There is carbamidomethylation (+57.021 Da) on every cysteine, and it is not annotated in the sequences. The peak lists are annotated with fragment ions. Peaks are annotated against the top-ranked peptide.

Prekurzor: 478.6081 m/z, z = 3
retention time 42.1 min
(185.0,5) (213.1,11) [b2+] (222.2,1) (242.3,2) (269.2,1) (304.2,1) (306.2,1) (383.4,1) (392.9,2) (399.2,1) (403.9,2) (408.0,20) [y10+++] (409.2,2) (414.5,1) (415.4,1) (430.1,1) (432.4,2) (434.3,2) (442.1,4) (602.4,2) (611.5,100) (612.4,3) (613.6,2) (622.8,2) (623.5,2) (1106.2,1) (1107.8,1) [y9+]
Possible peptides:
1. VINHM[+15.9949]LVFFAVK (90%)
Mods: oxidation on M5 | Molecular formula: C69H108N16O15S | Calculated monoisotopic mass: 1432.7901 Da | Matched intensity: 18% | Bond coverage: 2 of 11 | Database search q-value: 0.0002 | Protein match: Transmembrane protein 26 (Tmem26, Q3UP23) | Protein positions: 282-293 | Residues whose order the peaks leave open: V1-I2, H4-K12

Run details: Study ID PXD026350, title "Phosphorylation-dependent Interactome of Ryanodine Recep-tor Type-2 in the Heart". Organism(s): Mus musculus. Recorded for this sample: material: heart ventricle lysate. Proteins were proteolysed with trypsin. Fragmentation: CID; instrument: LTQ Orbitrap Discovery. Low-resolution MS/MS; allow 0.5 m/z on fragment masses.